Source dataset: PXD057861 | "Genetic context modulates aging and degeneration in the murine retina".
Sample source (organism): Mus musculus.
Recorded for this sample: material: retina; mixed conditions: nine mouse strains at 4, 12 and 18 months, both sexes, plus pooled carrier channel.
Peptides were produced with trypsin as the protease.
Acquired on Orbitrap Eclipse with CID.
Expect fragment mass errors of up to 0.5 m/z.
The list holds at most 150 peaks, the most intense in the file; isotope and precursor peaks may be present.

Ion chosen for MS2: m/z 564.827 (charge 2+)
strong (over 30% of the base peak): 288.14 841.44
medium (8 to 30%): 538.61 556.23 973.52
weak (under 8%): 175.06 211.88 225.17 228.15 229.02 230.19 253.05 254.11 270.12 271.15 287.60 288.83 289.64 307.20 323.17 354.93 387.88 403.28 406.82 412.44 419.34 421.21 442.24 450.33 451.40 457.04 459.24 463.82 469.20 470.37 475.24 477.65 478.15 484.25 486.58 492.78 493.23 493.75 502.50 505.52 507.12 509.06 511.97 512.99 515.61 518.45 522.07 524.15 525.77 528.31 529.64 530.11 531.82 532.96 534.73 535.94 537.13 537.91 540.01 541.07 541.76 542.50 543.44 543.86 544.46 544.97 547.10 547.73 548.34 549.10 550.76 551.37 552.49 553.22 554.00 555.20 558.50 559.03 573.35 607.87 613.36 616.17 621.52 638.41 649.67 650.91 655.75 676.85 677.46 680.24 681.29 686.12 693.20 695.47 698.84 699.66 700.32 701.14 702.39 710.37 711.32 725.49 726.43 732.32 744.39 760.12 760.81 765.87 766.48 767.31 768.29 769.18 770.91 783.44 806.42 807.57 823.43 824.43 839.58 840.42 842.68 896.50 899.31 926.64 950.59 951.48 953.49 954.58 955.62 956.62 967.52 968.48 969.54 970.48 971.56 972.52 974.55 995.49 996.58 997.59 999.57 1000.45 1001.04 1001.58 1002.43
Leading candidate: [TMTpro]-NHGLDLR, 95%
Modifications: a TMTpro tag on the N-terminus | Elemental formula: C42[13C]7H82N14[15N]2O14 | Monoisotopic mass: 1127.6372 Da | Share of listed intensity explained: 53% | Backbone bonds with an ion: 3 of 6 | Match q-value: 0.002 | From protein: Short-wave-sensitive opsin 1 (Opn1sw, P51491) | Protein positions: 275-281 | Taxon: Mus musculus | Observed mass: 1127.639 Da | Order not shown by the fragments: H2-D5
Labelled peaks: 175.06 [y1]; 271.15 [y2-NH3]; 288.14 [y2]; 419.34 [b1]; 421.21 [b5++]; 824.43 [b5-NH3]; 841.44 [b5]; 954.58 [b6]; 955.62 [b6 13C]